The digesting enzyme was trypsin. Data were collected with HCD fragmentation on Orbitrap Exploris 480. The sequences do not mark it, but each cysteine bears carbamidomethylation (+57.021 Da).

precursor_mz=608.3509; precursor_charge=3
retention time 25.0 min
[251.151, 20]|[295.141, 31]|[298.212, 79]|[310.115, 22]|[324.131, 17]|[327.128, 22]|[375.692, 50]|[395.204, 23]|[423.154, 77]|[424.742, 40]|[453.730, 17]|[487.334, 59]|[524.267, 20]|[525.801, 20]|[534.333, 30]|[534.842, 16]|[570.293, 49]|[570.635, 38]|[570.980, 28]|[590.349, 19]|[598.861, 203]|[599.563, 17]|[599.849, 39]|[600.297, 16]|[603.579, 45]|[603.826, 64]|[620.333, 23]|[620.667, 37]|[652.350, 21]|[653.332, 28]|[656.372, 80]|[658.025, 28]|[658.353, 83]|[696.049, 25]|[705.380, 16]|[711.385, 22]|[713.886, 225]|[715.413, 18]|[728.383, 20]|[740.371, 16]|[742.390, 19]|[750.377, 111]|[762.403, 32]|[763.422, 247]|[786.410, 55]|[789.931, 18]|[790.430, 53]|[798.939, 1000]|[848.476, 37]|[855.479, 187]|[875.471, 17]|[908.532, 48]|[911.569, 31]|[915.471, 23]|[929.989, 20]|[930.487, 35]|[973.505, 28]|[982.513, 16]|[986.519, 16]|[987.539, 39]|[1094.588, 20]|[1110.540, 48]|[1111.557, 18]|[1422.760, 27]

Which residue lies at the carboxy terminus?
Arginine, R.

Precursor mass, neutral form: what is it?
The neutral mass is 1822.031 Da, from (m/z − 1.00728) × 3.

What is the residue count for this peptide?
Residues: 16.

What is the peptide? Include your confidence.
#1 LLAVDDERPVLDAIKR: 99%

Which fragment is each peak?
798.94 = y14++, 763.42 = y13++, 713.89 = y12++, 598.86 = y10++, 855.48 = y15++, 656.37 = y11++, 298.21 = b3, 487.33 = y4, 790.43 = y14-NH3++, 911.57 = y8, 534.33 = y9++, 590.35 = y10-NH3++, 789.93 = y14-H2O++, 705.38 = y12-NH3++

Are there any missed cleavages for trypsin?
The chain stayed uncut after K15, which makes 1.

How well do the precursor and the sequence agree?
The calculated value is m/z 608.3510, and the resulting error is -0.2 ppm.